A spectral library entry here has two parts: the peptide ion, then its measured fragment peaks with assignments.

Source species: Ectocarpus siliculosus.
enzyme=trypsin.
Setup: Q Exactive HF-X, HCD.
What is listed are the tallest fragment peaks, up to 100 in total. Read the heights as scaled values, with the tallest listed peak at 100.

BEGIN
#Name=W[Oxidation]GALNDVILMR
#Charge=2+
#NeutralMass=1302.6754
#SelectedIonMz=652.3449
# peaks
200.140,100.0% / 228.135,63.0% / 962.506,58.6% / 260.103,55.0% "b2" / 331.140,37.5% "b3" /
1075.591,35.8% / 175.120,35.2% "y1" / 719.421,33.1% / 120.081,32.8% / 643.340,32.5% "p-H2O++" /
175.087,31.4% "a1" / 860.468,29.6% "y7" / 136.076,27.4% / 973.550,25.8% "y8" / 341.218,24.6% /
129.103,23.7% / 648.387,21.9% / 147.113,19.1% / 870.457,17.9% / 848.464,17.6% /
1044.590,16.8% "y9" / 169.097,16.7% / 183.113,16.4% / 869.459,15.1% / 110.072,14.2% /
202.108,14.1% / 464.264,13.9% / 631.404,13.7% "y5" / 187.088,13.4% / 1101.611,12.2% "y10" /
102.056,11.5% / 532.329,11.2% "y4" / 577.346,11.1% / 201.125,10.2% / 130.087,10.1% /
159.093,10.1% "immonium W" / 746.426,10.0% "y6" / 141.102,9.9% / 419.244,9.7% "y3" / 232.108,9.7% "a2" /
123.117,9.6% / 171.113,9.2% / 173.129,8.6% / 143.118,8.5% / 594.354,8.2% /
306.159,8.1% "y2" / 187.145,7.9% / 1006.527,7.2% / 199.181,7.2% / 185.129,7.1% /
332.163,7.0% / 155.119,6.9% / 359.028,6.8% / 302.291,6.5% / 971.504,6.5% /
101.071,6.4% / 244.094,6.4% / 242.093,6.3% "b2-H2O" / 215.140,6.2% / 130.066,6.1% /
1045.576,6.1% / 200.105,5.9% / 157.134,5.7% / 317.194,5.6% / 303.145,5.6% "a3" /
185.166,5.6% / 843.447,5.3% "y7-NH3" / 104.054,5.1% "immonium M" / 313.130,5.1% "b3-H2O" / 227.176,4.9% /
435.230,4.9% / 323.209,4.9% / 868.448,4.7% / 186.088,4.7% / 324.193,4.7% /
325.189,4.6% / 185.093,4.6% / 284.189,4.6% / 187.109,4.4% / 233.166,4.4% /
1059.552,4.4% / 143.095,4.4% / 246.157,4.4% / 197.129,4.3% / 778.408,4.3% /
282.182,4.3% / 1058.563,4.3% / 213.160,4.2% / 152.057,4.2% / 229.118,4.1% /
876.444,4.0% / 155.082,4.0% / 877.469,4.0% / 761.432,4.0% / 159.077,4.0% /
183.150,3.9% / 355.072,3.8% / 260.195,3.7% / 825.471,3.6% / 158.093,3.6% "y1-NH3"
END
Assignment confidence: very likely, 90%

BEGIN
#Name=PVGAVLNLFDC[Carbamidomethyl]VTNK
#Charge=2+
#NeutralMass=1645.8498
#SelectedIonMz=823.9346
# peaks
169.134,100.0% "a2" / 325.187,84.1% "b4" / 254.150,46.6% "b3" / 197.128,45.9% "b2" / 120.081,45.8% "immonium F" /
424.256,39.7% "b5" / 136.076,38.3% / 129.102,35.4% "y1-H2O" / 1223.612,33.1% "y10" / 1110.524,29.3% "y9" /
1450.740,29.2% "y13" / 883.393,27.7% "y7" / 228.135,25.9% "int. LN" / 362.204,25.7% "y3" / 1195.611,23.3% /
147.113,23.1% "y1" / 396.262,22.8% "a5" / 621.303,22.6% "y5" / 221.092,22.3% / 297.191,22.2% "a4" /
449.203,20.0% / 856.495,18.8% / 261.156,18.5% "y2" / 736.326,18.1% "y6" / 193.097,17.8% /
908.422,17.1% / 972.413,16.9% / 1021.503,16.7% / 175.119,16.1% / 1085.502,15.9% /
996.480,15.7% "y8" / 907.415,14.1% / 169.098,13.9% / 1322.675,13.9% "y11" / 537.341,13.5% "b6" /
971.409,12.5% / 298.139,12.5% / 185.165,12.5% "int. VL-CO" / 130.086,11.9% "y1-NH3" / 935.456,11.0% /
201.123,10.7% "int. VT" / 1020.504,10.5% / 562.290,10.2% / 341.219,9.8% "int. LNL" / 334.176,9.7% /
171.113,9.4% "int. AV" / 183.113,9.2% "int. VT-H2O" / 215.139,9.0% / 509.348,9.0% "a6" / 226.118,8.4% /
1084.494,8.1% / 1249.624,7.9% / 183.150,7.9% / 1117.566,7.6% / 229.117,7.5% /
808.341,7.2% / 234.146,7.2% / 535.296,7.1% / 235.146,7.1% / 173.129,7.1% "int. VT-CO" /
1324.659,7.0% / 141.102,6.8% / 461.271,6.6% "y4" / 242.150,6.6% / 1102.556,6.6% /
598.401,6.5% / 159.091,6.4% / 143.118,6.2% "int. AV-CO" / 862.413,6.0% / 843.415,6.0% /
1071.575,6.0% / 534.294,5.9% / 517.267,5.9% / 695.254,5.9% / 200.139,5.8% "int. LN-CO" /
651.378,5.8% "b7" / 987.508,5.6% / 745.358,5.6% / 1134.574,5.6% / 213.159,5.5% "int. VL" /
231.115,5.5% / 212.103,5.5% / 634.351,5.5% "b7-NH3" / 1135.561,5.4% / 577.295,5.4% /
249.123,5.3% / 744.352,5.2% / 815.408,5.2% / 136.062,5.0% / 211.144,5.0% /
199.180,5.0% / 282.181,5.0% / 764.463,4.9% "b8" / 606.352,4.9% / 286.141,4.8% /
696.270,4.8% / 1093.493,4.7% "y9-NH3" / 155.081,4.7% / 327.202,4.6% "int. VLN" / 1137.613,4.6%
END
Assignment confidence: near certain, 99%